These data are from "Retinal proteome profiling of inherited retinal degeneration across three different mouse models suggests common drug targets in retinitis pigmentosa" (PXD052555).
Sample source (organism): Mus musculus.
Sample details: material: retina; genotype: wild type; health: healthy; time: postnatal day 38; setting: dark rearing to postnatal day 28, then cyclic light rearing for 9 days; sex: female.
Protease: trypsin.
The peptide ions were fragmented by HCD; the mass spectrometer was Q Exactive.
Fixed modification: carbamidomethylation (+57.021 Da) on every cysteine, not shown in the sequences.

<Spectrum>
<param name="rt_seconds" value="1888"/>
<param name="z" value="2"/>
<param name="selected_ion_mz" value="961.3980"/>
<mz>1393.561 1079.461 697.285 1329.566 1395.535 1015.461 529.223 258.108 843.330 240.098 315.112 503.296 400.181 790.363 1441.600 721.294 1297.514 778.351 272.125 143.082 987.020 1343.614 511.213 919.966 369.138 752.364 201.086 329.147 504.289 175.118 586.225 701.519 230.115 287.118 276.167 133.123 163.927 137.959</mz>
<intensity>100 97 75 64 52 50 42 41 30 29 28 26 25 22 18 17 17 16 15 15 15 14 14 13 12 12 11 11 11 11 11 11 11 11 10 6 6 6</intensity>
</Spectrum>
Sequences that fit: {"AAEQEPGCPGM[+15.9949]CDVQTR": "confident"}
Mods: oxidation on M11
Calculated mass: 1920.7764 Da
Cleavages seen: 9 of 16
Residues the ladder does not order: P6-C8, P9-M11, C12-D13, V14-Q15
Peaks accounted for:
y12: 1393.561
y9: 1079.461
y12++: 697.285
y12-CH4SO: 1329.566
y9-CH4SO: 1015.461
b5: 529.223
EQ internal: 258.108
b8: 843.330
EQ-H2O internal: 240.098
PGC internal: 315.112
y4: 503.296
b4: 400.181
y6: 778.351
b3: 272.125
b2: 143.082
b5-H2O: 511.213
AE internal: 201.086
AEQ internal: 329.147
y1: 175.118
QT internal: 230.115
y2: 276.167